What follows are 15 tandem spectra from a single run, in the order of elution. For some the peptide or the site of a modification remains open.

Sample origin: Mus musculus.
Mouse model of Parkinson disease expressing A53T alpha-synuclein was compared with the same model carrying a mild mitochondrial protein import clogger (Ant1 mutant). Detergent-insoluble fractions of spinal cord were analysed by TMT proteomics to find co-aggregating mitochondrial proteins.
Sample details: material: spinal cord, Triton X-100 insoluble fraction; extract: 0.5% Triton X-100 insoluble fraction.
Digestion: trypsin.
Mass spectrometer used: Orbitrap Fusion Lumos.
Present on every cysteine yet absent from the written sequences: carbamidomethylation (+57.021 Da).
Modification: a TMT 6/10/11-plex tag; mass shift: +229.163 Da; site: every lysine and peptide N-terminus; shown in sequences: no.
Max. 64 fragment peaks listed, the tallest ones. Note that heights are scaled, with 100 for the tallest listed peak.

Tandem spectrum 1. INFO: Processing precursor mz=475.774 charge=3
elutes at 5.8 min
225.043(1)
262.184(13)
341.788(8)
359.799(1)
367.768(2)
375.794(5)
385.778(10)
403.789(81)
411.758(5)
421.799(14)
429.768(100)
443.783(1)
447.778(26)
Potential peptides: unidentified

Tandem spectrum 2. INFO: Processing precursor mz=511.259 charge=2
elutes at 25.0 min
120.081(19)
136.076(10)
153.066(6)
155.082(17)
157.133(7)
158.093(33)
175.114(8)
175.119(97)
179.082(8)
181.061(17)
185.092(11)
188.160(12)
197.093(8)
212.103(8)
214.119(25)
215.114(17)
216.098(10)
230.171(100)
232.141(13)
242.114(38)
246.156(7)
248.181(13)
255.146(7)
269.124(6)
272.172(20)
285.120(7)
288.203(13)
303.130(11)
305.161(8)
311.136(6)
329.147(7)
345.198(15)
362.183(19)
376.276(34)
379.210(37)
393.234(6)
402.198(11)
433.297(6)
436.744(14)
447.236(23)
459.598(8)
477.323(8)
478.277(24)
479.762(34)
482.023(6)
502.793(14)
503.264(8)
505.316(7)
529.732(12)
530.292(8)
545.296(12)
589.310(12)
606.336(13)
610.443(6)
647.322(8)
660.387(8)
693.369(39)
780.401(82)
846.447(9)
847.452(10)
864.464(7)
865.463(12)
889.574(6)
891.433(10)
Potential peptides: unknown

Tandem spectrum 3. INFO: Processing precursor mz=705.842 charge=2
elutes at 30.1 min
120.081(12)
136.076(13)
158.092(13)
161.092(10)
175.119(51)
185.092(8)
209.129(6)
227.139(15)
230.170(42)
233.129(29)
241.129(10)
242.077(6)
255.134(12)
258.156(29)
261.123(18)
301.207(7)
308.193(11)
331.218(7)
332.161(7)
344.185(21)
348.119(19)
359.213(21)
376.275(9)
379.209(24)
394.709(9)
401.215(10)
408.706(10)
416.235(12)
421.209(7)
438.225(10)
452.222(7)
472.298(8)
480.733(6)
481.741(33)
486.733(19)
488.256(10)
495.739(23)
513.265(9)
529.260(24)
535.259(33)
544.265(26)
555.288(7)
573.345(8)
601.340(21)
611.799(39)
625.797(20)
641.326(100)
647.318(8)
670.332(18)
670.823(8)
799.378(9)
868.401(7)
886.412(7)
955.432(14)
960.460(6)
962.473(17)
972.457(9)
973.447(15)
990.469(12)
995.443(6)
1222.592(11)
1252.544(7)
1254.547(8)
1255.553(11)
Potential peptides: no confident match

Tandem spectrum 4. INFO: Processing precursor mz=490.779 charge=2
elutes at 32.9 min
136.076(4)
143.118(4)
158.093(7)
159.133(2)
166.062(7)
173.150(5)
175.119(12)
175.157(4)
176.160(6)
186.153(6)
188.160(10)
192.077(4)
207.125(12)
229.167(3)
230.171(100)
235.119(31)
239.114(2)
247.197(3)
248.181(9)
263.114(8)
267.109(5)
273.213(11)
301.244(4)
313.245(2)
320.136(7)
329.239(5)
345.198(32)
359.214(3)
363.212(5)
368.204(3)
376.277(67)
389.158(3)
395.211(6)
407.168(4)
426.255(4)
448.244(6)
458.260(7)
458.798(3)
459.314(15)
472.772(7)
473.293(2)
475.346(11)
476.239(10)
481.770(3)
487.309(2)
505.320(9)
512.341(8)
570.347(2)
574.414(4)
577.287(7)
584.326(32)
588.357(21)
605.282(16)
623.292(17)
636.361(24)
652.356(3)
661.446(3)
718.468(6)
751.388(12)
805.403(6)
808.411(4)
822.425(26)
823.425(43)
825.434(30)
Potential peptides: not identified

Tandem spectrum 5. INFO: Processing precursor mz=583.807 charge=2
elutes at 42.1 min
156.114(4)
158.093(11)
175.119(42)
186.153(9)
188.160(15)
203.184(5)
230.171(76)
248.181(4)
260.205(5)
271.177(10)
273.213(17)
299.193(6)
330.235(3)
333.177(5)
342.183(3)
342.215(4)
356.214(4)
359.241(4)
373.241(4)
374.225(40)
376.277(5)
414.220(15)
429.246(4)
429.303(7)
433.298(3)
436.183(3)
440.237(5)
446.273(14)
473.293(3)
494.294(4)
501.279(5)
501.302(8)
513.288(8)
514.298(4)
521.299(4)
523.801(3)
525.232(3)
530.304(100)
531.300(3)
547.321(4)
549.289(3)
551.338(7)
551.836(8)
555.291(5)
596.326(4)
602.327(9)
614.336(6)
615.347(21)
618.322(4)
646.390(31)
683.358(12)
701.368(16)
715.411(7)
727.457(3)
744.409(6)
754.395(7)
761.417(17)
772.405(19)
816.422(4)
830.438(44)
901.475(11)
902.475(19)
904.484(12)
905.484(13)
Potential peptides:
1. DGVTAATM[+15.9949]R, probability 20%
2. SVDSTCIR, probability 10%
Different peptides fit this precursor.
Matched peaks (top candidate): 175.119 y1, 501.279 b3, 602.327 b4, 744.409 b6, 158.093 y1-NH3, 374.225 a2, 473.293 a3, 230.171 intact tag

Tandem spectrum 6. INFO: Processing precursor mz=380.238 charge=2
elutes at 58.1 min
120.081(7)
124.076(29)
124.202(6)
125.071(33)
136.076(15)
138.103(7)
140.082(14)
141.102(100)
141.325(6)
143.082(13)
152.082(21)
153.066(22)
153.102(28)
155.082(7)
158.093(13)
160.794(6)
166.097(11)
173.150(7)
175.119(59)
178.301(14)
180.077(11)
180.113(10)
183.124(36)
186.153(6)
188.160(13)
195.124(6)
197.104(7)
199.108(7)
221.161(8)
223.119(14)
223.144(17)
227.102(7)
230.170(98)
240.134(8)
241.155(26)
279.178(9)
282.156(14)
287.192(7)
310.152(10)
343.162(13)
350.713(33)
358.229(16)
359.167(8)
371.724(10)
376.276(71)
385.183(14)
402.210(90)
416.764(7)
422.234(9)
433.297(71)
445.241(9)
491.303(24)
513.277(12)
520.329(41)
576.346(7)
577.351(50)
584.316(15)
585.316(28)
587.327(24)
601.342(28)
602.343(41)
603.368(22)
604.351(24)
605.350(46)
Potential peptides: not identified

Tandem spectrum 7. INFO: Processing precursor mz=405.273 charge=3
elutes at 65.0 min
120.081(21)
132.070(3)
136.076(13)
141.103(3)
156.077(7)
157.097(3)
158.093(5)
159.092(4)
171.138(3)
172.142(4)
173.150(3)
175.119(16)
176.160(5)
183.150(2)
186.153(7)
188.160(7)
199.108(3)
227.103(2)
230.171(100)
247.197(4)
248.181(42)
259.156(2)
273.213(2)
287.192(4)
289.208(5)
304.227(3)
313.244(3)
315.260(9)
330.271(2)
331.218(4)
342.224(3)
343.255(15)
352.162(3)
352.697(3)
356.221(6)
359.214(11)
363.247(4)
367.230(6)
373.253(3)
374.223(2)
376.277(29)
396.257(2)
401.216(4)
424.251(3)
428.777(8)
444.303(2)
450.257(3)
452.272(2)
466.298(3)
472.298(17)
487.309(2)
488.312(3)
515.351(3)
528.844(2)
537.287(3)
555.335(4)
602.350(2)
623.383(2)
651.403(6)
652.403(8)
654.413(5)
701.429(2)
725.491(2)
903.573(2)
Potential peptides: not identified

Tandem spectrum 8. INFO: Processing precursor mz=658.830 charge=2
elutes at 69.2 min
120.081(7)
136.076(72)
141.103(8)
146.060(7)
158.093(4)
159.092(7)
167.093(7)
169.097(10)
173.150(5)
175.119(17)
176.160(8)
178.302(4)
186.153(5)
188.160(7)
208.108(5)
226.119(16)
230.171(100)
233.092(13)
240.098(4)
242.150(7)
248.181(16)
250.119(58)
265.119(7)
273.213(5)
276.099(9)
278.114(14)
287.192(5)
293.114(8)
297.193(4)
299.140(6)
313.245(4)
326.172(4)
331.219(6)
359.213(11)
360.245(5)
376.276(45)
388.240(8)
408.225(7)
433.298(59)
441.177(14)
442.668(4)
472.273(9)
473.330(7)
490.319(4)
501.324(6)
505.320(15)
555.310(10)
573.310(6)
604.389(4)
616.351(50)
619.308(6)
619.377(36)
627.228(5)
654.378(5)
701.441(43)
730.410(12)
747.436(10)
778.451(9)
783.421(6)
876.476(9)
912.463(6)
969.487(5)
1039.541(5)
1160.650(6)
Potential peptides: no reliable match

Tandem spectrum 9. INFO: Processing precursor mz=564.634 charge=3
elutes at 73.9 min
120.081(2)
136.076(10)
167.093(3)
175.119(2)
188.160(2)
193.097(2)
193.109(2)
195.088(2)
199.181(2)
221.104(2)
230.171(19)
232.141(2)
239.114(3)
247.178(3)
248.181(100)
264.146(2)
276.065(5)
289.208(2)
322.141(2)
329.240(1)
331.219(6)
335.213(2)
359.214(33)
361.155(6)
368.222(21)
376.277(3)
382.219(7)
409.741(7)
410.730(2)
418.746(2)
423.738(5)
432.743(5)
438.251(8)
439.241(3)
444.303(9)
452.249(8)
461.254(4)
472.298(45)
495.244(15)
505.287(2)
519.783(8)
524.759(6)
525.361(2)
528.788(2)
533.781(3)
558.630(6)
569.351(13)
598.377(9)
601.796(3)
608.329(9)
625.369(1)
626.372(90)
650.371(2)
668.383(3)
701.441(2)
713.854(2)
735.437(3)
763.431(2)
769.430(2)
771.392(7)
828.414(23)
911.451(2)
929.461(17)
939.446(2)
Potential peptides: no reliable match

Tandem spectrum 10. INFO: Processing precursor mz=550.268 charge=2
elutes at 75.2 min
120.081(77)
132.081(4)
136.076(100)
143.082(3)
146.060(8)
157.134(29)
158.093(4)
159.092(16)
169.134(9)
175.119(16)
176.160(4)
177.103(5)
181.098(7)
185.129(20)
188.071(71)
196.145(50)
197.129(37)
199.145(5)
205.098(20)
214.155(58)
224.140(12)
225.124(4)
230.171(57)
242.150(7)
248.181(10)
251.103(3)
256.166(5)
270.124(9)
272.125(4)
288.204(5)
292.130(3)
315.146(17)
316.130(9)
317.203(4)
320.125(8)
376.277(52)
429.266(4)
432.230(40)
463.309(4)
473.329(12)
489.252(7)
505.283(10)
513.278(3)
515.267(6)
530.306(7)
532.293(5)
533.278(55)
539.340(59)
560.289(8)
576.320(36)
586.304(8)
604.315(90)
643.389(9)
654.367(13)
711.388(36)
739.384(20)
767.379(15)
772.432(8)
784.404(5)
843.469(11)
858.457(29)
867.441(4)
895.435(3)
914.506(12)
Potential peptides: unassigned

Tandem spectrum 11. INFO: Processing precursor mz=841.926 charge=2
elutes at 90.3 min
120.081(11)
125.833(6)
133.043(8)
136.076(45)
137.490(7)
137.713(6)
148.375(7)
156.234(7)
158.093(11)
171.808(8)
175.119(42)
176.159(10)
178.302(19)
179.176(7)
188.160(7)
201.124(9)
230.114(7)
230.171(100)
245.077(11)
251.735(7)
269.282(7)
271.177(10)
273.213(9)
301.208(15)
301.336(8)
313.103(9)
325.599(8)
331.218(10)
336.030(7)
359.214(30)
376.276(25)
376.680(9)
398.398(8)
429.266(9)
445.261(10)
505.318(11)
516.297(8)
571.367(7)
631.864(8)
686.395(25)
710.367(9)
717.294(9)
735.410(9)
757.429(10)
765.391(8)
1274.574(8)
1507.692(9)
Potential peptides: no confident match

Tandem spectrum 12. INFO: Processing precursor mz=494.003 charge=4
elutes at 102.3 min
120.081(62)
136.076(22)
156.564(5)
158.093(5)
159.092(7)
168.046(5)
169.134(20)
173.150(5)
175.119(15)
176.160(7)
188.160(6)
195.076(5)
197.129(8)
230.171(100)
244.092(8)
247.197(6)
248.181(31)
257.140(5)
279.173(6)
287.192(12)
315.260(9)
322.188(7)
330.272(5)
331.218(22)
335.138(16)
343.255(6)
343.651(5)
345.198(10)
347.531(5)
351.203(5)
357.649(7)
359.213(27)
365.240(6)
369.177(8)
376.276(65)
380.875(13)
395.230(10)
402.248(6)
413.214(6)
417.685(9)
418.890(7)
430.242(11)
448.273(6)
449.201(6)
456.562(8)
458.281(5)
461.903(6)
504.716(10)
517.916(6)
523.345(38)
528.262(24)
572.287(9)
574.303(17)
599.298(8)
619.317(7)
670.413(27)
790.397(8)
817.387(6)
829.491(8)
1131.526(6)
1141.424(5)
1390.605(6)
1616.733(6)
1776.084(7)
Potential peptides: no reliable match

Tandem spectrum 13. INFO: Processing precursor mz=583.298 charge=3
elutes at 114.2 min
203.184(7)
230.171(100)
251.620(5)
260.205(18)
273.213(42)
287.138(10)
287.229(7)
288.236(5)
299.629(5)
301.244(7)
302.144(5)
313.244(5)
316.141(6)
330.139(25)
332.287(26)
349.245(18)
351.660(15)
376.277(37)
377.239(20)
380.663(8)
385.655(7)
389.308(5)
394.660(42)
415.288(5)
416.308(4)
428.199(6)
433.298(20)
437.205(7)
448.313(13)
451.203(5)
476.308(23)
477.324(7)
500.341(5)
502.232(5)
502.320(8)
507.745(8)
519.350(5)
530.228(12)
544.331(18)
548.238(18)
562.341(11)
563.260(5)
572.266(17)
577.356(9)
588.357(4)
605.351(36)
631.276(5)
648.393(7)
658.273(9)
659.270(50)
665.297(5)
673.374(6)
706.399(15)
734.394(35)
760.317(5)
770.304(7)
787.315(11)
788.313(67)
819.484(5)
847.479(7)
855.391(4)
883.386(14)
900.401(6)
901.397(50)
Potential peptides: unassigned

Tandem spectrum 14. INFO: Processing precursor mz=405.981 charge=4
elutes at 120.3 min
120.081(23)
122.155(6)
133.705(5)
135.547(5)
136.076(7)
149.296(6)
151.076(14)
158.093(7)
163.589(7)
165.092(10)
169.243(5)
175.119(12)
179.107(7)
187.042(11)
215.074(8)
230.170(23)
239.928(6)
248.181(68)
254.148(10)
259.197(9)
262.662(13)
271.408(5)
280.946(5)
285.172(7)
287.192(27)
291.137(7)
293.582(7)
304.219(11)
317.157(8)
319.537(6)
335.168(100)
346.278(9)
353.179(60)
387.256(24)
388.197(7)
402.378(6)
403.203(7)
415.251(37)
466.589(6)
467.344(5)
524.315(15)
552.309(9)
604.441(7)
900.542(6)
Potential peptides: none found

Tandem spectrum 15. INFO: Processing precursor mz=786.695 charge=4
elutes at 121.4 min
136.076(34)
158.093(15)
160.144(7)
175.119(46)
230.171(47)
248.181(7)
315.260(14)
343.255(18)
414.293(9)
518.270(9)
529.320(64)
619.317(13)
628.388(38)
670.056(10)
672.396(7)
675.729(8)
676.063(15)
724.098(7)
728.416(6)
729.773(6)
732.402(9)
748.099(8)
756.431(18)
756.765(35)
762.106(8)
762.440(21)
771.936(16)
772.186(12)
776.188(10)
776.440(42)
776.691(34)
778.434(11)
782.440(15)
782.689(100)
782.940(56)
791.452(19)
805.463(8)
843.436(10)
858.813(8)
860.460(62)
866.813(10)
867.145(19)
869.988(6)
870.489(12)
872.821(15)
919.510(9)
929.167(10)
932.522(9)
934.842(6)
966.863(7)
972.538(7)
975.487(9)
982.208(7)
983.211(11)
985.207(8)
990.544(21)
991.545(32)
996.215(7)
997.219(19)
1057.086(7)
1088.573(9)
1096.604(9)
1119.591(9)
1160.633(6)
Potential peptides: unknown